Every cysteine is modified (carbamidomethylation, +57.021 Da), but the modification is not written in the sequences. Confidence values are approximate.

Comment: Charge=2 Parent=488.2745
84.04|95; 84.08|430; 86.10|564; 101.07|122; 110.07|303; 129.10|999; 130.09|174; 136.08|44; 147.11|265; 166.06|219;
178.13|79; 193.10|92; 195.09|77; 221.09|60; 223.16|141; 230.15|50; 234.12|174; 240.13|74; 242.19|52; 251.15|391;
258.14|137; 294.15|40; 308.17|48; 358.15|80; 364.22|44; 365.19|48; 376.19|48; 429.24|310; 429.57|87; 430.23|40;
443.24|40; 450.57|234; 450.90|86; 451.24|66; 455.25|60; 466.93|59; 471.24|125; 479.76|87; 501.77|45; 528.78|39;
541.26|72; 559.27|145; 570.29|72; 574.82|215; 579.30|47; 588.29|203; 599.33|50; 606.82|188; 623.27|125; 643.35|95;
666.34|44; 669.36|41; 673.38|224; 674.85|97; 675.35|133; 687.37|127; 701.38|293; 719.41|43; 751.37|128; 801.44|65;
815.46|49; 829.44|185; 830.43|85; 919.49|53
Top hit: no peptide assigned

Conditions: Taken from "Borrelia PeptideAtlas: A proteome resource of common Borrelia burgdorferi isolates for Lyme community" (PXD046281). This one is from Borreliella burgdorferi.